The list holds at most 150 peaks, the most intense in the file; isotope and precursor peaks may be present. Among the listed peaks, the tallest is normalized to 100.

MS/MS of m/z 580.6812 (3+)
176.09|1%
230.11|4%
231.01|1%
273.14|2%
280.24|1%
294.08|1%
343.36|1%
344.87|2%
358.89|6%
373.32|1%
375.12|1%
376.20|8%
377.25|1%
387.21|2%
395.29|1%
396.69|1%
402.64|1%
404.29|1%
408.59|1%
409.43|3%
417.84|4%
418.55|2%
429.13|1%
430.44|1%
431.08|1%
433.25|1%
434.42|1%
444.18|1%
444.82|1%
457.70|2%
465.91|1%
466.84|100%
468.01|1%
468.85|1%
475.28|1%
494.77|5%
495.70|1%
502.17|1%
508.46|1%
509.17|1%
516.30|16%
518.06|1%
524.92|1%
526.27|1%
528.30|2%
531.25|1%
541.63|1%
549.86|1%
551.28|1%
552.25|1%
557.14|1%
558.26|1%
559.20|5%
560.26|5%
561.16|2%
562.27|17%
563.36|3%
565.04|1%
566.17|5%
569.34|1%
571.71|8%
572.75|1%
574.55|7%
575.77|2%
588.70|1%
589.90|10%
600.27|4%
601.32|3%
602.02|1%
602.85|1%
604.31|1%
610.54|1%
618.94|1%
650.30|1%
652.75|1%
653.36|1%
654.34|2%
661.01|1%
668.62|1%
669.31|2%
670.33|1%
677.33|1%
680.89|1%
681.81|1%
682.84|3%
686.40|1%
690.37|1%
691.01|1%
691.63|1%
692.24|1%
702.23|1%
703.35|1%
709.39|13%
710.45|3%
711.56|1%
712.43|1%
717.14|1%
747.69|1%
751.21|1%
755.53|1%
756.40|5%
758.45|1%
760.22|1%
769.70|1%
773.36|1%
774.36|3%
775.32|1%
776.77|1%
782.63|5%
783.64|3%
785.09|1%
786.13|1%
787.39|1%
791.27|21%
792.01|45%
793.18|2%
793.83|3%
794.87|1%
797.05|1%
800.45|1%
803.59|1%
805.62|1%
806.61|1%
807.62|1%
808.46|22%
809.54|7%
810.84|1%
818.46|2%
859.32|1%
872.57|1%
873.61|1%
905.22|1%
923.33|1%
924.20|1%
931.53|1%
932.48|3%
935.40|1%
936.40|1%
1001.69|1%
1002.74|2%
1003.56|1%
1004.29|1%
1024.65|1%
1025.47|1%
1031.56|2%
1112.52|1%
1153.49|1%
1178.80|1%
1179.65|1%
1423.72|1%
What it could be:
* [TMT6plex]-K[TMT6plex]ETDVFWK[TMT6plex]: 99%
PTMs: a TMT 6/10/11-plex tag on the N-terminus, a TMT 6/10/11-plex tag on K1 and a TMT 6/10/11-plex tag on K8
Precursor mass error: -0.5 ppm
Explained intensity: 47%
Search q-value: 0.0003
Taxon: Homo sapiens
Precursor neutral mass: 1739.022 Da
Stretches of unproven order: K1-E2
Assignments:
- 376.20: y1
- 562.27: y2
- 709.39: y3
- 808.46: y4
- 358.89: b2(2+)
- 409.43: b3(2+)
- 932.48: b4
- 466.84: b4(2+)
- 516.30: b5(2+)
- 589.90: b6(2+)
- 682.84: b7(2+)
- 377.25: y1 M+1
- 563.36: y2 M+1
- 710.45: y3 M+1
- 809.54: y4 M+1

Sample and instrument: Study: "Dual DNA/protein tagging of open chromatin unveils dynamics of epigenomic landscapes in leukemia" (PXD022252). The specimen is from Homo sapiens. Conditions of this sample: material: nuclear lysate; extract: streptavidin enrichment of biotin-tagged chromatin proteins. The protease here was trypsin. These are CID spectra acquired on LTQ Orbitrap. Fragment m/z values are accurate only to about 0.5.